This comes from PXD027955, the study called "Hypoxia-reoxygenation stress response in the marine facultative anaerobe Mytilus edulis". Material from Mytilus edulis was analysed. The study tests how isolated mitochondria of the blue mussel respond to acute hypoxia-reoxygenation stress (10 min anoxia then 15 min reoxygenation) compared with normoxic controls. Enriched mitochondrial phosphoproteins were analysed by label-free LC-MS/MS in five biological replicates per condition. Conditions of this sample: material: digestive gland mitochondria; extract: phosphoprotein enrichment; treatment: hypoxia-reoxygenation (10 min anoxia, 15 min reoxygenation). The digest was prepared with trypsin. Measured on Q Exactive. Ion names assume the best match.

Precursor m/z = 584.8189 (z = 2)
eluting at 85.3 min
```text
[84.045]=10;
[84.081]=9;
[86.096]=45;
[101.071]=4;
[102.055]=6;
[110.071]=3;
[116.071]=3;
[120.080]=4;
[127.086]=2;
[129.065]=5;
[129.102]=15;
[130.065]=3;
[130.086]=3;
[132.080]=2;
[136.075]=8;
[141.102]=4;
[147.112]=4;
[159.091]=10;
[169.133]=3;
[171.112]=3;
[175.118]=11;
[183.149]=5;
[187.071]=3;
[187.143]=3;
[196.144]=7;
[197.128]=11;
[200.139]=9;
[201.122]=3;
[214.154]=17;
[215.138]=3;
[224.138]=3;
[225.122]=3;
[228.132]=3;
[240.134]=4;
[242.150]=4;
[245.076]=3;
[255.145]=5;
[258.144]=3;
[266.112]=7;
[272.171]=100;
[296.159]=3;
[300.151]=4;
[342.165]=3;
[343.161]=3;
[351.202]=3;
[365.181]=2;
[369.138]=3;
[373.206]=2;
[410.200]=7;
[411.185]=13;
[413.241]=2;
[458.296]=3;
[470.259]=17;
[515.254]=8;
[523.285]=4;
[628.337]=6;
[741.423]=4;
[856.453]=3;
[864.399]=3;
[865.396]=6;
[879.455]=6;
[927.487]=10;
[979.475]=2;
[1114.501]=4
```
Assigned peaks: {"y1 +R": 175.118, "y2 +P": 272.171, "y5 +GAD": 515.254, "y6 +I": 628.337, "y7 +L": 741.423, "y8 +D": 856.453, "y9 +A": 927.487, "b2 +QI": 242.150, "y2-NH3": 255.145, "b2-H2O": 224.138, "b2-NH3": 225.122, "b3-NH3": 296.159, "b4-H2O": 410.200, "b4-NH3": 411.185, "b5-H2O": 523.285, "b9-H2O": 879.455, "a1": 101.071, "a2": 214.154, "int. GA": 129.065, "int. IG": 171.112, "int. AD": 187.071, "int. IADL": 413.241, "imm Q-NH3": 84.045, "imm L/I": 86.096}
Assignment: QIADLIGADPR
Match confidence: 0.99
Cleavages seen: 7 of 10
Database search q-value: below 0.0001
Protein: cysteine desulfurase (MEDL_41806, A0A8S3T4Y5)
Stretches of unproven order: Q1-I2, G7-D9